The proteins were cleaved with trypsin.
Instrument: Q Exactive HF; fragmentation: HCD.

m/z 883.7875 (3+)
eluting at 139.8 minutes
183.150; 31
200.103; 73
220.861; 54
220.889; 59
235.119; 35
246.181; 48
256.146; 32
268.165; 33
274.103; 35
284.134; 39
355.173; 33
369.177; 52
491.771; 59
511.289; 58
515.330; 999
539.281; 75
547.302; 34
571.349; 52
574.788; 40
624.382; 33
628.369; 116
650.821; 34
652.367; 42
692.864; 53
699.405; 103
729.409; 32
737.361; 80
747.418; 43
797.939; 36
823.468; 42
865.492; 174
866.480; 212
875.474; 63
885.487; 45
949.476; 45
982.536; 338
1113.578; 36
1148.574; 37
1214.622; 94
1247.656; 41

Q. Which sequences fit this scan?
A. AQPHLTVQSADSTVTMPWAGPIDVK (confident)

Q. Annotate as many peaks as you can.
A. 982.536 (y9+), 628.369 (y6+), 699.405 (y7+), 1214.622 (y11+), 200.103 (b2+), 875.474 (b8+), 491.771 (y9++), 571.349 (y5+), 246.181 (y2+), 885.487 (y8+), 747.418 (b7+), 574.788 (b11++), 1148.574 (b11+), 1113.578 (y10+), 274.103 (SAD internal), 547.302 (b5+), 268.165 (GPI internal), 729.409 (b7-H2O+)

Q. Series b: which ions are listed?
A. b2, b5, b7, b8 and b11.